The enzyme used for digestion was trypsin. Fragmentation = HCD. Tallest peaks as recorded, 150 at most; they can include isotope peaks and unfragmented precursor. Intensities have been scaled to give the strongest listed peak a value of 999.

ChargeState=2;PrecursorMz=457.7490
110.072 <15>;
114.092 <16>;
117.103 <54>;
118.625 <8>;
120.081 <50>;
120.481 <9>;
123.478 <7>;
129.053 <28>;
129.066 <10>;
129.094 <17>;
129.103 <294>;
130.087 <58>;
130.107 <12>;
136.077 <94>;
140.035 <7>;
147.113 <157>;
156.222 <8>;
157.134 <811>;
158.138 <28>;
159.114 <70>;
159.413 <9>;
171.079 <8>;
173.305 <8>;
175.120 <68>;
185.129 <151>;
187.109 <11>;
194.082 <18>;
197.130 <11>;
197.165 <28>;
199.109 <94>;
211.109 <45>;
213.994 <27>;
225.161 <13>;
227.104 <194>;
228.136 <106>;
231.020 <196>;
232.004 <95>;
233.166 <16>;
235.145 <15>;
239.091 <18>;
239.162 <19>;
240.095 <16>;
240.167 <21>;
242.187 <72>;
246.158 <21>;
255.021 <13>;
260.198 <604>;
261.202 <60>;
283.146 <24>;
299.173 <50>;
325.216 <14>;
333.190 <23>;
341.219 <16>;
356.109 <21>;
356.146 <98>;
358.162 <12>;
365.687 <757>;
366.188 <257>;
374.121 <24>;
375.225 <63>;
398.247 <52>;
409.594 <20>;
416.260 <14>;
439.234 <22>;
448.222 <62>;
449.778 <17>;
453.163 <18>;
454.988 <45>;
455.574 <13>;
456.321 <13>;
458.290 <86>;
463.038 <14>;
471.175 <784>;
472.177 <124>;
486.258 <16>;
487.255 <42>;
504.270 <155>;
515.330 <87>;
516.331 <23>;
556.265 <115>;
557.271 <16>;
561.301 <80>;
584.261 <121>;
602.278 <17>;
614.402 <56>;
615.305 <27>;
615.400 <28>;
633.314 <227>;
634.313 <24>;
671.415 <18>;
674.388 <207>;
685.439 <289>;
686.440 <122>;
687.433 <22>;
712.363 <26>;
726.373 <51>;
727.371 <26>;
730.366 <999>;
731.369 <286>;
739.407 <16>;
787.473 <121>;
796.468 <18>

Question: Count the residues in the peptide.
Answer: Length: 8 residues.

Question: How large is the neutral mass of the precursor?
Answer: 913.483 Da, which is the difference m/z − 1.00728 multiplied by 2.

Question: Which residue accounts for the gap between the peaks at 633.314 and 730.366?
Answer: The peaks are 97.052 apart, matching proline (P) with residue mass 97.053.

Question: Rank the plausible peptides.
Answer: AIPEEDLK 99%

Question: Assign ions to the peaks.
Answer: 129.103 is y_1-H2O, 130.087 is y_1-NH3, 130.107 is y_1-H2O 13C, 147.113 is y_1, 157.134 is a_2, 158.138 is a_2 13C, 185.129 is b_2, 199.109 is internal PE-CO, 227.104 is internal PE, 242.187 is y_2-H2O, 260.198 is y_2, 261.202 is y_2 13C, 356.109 is internal EED-H2O, 356.146 is internal PEE, 358.162 is internal EDL, 365.687 is y_6++, 366.188 is y_6++ 13C, 374.121 is internal EED, 375.225 is y_3, 471.175 is internal PEED, 472.177 is internal PEED 13C, 486.258 is y_4-H2O, 504.270 is y_4, 584.261 is internal PEEDL, 615.305 is y_5-H2O, 633.314 is y_5, 634.313 is y_5 13C, 730.366 is y_6, 731.369 is y_6 13C

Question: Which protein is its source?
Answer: Phosphatase and actin regulator 4 (PHACTR4, Q8IZ21), residues 135 to 142.

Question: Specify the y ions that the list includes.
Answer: y1, y2, y3, y4, y5 and y6.